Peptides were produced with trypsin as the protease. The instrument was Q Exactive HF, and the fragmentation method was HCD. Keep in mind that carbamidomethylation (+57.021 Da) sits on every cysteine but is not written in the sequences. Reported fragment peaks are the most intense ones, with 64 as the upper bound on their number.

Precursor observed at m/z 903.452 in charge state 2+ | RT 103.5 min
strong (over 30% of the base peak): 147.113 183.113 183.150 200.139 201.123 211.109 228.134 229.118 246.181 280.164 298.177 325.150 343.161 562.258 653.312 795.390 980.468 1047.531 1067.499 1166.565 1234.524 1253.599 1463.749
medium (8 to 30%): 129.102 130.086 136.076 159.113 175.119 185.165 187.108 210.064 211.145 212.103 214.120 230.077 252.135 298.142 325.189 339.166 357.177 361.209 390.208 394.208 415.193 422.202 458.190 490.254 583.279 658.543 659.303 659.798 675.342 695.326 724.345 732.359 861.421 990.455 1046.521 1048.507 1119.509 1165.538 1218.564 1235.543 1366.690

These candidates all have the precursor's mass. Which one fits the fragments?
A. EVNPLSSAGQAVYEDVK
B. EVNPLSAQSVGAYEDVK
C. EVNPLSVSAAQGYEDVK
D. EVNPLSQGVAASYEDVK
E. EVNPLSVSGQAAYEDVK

The answer is E. Ion types: b and y; matched: 12 for A, 13 for B, 14 for C, 12 for D and 16 for E.

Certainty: confident
Fragment assignments: {"y1": 147.113, "y2": 246.181, "y3": 361.209, "y4": 490.254, "y5": 653.312, "y6": 724.345, "y7": 795.390, "y9": 980.468, "y10": 1067.499, "y11": 1166.565, "y12": 1253.599, "y13": 1366.690, "y14": 1463.749, "y14++": 732.359, "b2": 229.118, "b3": 343.161, "y1-H2O": 129.102, "y1-NH3": 130.086, "y13-NH3++": 675.342, "b2-H2O": 211.109, "b3-H2O": 325.150, "b4-H2O": 422.202, "a2": 201.123, "int(SV-CO)": 159.113, "int(PL-CO)": 183.150, "int(SV)": 187.108, "int(PL)": 211.145, "int(NP)": 212.103, "int(VN)": 214.120, "int(PLS-H2O)": 280.164, "int(PLS)": 298.177, "int(NPL)": 325.189, "Y immonium": 136.076}